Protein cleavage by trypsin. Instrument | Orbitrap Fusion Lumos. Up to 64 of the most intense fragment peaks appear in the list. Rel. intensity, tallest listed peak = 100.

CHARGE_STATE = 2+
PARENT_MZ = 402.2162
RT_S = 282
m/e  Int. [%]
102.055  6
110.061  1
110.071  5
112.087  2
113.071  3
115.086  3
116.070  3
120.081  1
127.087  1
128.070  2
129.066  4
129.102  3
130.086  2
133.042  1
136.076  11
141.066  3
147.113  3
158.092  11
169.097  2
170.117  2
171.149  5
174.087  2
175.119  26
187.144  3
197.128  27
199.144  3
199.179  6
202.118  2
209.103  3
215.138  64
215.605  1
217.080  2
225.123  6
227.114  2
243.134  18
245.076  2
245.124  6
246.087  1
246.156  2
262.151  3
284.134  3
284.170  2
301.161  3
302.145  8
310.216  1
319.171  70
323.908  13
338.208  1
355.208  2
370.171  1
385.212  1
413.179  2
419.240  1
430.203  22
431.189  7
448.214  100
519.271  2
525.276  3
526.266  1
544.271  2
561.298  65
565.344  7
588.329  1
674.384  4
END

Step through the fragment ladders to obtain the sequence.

In neutral form, the 2+ precursor at m/z 402.2162 has a mass of 802.418 Da.

Start at 19.018 (water plus a proton) and follow the y series from the C-terminus:
y1 175.119: +156.101 = R
y2 262.151: +87.032 = S
y3 319.171: +57.020 = G
y4 448.214: +129.043 = E
y5 561.298: +113.084 = L/I
y6 674.384: +113.086 = L/I
Subtract the last y ion from the whole peptide (MH+): 129.04 = E

The sequence assigned to this spectrum is ELIEGSR, and its computed mass is 802.418 Da. These steps cannot tell L from I.

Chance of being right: 0.99
Labelled peaks: y4 448.21, y3 319.17, y5 561.30, a2 215.14, y1 175.12, y4-H2O 430.20, b2 243.13, y1-NH3 158.09, y3-NH3 302.15, y4-NH3 431.19, a1 102.06, b2-H2O 225.12, y2-NH3 245.12, y6 674.38, y2 262.15, y3-H2O 301.16, immonium R-NH3 112.09, y5-NH3 544.27, b3-H2O 338.21, y4-H2O²⁺ 215.61